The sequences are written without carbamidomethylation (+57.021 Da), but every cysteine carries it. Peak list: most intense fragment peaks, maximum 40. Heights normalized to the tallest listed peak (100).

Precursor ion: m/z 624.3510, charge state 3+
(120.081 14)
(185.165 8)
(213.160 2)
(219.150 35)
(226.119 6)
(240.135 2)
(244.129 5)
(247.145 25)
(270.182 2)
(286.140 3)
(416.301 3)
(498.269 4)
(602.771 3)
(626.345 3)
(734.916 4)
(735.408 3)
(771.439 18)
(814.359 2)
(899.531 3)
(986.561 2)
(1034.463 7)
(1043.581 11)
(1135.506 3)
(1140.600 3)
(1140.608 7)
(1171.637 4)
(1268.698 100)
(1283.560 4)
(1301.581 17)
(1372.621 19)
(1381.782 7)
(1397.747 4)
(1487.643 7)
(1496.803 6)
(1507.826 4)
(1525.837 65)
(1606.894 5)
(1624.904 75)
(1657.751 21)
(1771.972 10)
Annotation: 416.30 is y3 | 771.44 is y6 | 899.53 is y7 | 986.56 is y8 | 1043.58 is y9 | 1171.64 is y10 | 1268.70 is y11 | 1381.78 is y12 | 734.92 is y13^2+ | 1525.84 is y14 | 1624.90 is y15 | 1771.97 is y16 | 247.15 is b2 | 626.35 is y11-17^2+ | 1507.83 is y14-18 | 1606.89 is y15-18 | 219.15 is a2 | 226.12 is internal-PQ | 244.13 is internal-VGS | 498.27 is internal-PQGSK | 120.08 is Imm-F
Best hit: VFVGSLPQGSKPEELRK - high
Modifications: none
Formula: C84H139N23O25
Calculated monoisotopic mass: 1870.0312 Da
Error: -0.0 ppm
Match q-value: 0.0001
Order not shown by the fragments: P12-E14, L15-K17

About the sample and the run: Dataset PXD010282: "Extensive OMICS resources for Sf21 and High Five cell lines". Species in the dataset: Spodoptera frugiperda and Trichoplusia ni. Experimental condition: strain: High Five; material: cells; extract: tryptic peptides, high pH reversed-phase prefractionated; method: MaxQuant Andromeda peak list, HCD FTMS. Protease used: trypsin. Fragments with a clear isotope pattern were recalculated as singly charged ions.